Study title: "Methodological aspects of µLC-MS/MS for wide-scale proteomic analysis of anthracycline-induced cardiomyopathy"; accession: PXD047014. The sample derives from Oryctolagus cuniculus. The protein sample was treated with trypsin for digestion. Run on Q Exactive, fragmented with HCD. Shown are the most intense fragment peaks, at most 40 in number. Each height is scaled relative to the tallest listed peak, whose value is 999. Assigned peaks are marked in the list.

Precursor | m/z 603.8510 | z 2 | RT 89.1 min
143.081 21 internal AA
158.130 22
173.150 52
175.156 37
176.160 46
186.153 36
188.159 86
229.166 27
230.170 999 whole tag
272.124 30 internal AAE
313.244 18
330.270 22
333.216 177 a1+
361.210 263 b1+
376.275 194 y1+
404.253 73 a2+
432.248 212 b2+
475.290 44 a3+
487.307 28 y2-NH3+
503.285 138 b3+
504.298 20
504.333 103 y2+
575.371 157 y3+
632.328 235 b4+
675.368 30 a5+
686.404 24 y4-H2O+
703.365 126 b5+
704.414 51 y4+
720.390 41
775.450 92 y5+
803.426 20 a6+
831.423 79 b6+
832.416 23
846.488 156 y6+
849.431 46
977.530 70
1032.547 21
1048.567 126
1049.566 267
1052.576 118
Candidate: (tmt)-MAAEAQK(tmt), probability 99%
Backbone bonds with an ion: 6 of 6
From protein: Myosin-7 (MYH7, G1TW48)
Species: Oryctolagus cuniculus
Precursor neutral mass: 1205.687 Da